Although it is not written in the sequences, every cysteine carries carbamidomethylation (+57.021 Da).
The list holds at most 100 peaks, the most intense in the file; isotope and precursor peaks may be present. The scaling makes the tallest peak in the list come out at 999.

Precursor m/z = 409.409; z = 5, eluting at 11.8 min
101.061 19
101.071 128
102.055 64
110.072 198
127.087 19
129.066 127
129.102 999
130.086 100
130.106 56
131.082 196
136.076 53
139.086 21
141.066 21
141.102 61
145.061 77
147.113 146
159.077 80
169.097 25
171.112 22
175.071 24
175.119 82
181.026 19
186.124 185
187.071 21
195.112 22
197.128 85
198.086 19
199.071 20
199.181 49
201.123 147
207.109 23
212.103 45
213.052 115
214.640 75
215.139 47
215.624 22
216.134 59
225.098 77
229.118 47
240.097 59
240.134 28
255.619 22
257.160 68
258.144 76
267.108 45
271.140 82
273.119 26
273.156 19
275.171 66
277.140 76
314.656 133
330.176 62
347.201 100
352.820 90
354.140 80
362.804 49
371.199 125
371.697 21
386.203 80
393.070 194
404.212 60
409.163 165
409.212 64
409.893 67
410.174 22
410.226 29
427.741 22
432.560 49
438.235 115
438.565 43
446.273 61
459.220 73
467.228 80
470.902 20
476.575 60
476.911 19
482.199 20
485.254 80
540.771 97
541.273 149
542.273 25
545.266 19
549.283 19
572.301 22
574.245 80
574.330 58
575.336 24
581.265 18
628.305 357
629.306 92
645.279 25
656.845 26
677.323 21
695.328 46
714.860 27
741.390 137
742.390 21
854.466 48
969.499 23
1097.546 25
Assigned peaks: 147.113 (y(1)+ +K), 275.171 (y(2)+ +Q), 404.212 (y(3)+ +E), 541.273 (y(4)+ +H), 271.140 (y(4)++), 628.305 (y(5)+ +S), 314.656 (y(5)++), 741.390 (y(6)+ +L), 371.199 (y(6)++), 854.466 (y(7)+ +L), 427.741 (y(7)++), 969.499 (y(8)+ +D), 485.254 (y(8)++), 1097.546 (y(9)+ +Q), 549.283 (y(9)++), 656.845 (y(11)++ +SK), 438.235 (y(11)+++), 476.575 (y(12)+++ +D), 186.124 (b(2)+ +GK), 273.156 (b(3)+ +S), 330.176 (b(4)+ +G), 545.266 (b(6)+ +QS), 129.102 (y(1)-H2O+), 130.086 (y(1)-NH3+), 257.160 (y(2)-H2O+), 258.144 (y(2)-NH3+), 386.203 (y(3)-H2O+), 540.771 (y(9)-NH3++), 169.097 (b(2)-NH3+), 273.119 (int. SGQ), 354.140 (int. SHE), 459.220 (int. DSKQ), 467.228 (int. LSHE), 482.199 (int. SHEQ), 101.071 (imm Q), 102.055 (imm E), 110.072 (imm H), 130.106 (y(1)-H2O+ isotope), 371.697 (y(6)++ isotope), 438.565 (y(11)+++ isotope), 476.911 (y(12)+++ isotope), 542.273 (y(4)+ isotope), 629.306 (y(5)+ isotope), 742.390 (y(6)+ isotope)
Possible peptides:
* GKSGQSADSKQDLLSHEQK | very strong
Chemical formula: C83H139N27O33
Monoisotopic mass: 2042.0029 Da
Matched intensity: 58%
Protein match: Semenogelin-2 (SEMG2, Q02383)
Residues: 525-543
Species: Homo sapiens
Neutral mass: 2042.009 Da
Stretches of unproven order: G1-K2, Q5-S6, S9-K10

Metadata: Taxonomy: Homo sapiens. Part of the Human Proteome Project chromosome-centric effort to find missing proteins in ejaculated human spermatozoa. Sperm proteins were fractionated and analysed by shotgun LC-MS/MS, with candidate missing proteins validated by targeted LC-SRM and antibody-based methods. Conditions of this sample: material: ejaculated spermatozoa. Digestion protease: trypsin. Precursors were fragmented using HCD.